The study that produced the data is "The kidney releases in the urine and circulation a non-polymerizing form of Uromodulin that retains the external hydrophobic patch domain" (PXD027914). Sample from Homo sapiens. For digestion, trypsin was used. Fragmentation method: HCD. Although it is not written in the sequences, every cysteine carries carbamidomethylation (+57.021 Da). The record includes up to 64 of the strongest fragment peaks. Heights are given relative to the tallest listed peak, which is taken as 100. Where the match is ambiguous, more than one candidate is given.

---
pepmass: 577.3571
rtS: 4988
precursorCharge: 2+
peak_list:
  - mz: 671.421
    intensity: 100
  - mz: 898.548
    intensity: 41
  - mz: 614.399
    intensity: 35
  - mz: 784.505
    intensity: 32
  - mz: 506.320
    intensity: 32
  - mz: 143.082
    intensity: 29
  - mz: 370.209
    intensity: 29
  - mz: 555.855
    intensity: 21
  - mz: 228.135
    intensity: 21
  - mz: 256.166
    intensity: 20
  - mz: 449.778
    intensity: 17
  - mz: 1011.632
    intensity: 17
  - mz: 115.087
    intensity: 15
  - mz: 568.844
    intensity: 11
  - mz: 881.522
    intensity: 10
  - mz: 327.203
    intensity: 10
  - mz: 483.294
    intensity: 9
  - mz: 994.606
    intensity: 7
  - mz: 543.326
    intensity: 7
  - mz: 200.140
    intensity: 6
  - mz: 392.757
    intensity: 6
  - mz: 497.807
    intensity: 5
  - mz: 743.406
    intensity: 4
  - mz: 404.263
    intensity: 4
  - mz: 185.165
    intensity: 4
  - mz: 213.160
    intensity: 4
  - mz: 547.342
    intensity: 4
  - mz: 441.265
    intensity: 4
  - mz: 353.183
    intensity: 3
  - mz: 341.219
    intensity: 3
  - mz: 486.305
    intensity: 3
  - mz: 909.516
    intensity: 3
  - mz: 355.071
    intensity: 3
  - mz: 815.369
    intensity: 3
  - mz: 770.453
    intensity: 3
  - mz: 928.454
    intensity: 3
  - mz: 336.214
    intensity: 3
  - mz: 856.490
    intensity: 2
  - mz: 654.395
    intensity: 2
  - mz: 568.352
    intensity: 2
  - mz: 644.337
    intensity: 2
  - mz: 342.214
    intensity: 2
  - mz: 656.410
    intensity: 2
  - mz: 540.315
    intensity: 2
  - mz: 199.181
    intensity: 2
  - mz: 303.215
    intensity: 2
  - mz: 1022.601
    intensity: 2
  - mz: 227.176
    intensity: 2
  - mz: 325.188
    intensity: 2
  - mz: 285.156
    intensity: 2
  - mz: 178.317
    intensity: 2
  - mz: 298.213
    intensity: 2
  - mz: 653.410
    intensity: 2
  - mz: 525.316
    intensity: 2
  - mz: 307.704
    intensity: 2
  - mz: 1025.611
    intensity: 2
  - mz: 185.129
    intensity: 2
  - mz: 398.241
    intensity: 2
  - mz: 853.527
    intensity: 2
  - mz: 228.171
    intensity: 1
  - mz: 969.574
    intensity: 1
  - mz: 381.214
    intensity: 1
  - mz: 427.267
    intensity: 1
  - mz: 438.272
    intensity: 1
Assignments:
671.421	y6
898.548	y8
614.399	y5
784.505	y7
506.320	y9^2
143.082	b1
370.209	b3
228.135	int LN
256.166	b2
449.778	y8^2
1011.632	y9
115.087	a1
568.844	p-NH3^2
881.522	y8-NH3
483.294	b4
994.606	y9-NH3
200.140	int LN-CO
392.757	y7^2
497.807	y9-NH3^2
404.263	y3
441.265	y8-NH3^2
353.183	b3-NH3
341.219	int LNL
336.214	y6^2
654.395	y6-NH3
568.352	p-H2O^2
342.214	a3
540.315	b5
303.215	y2
285.156	int NLG
653.410	y6-H2O
307.704	y5^2
398.241	int LNLG
228.171	a2
Rank 1: [Carbamyl]-VLNLGPITRK
P(correct): 0.80
Neutral mass: 1152.700 Da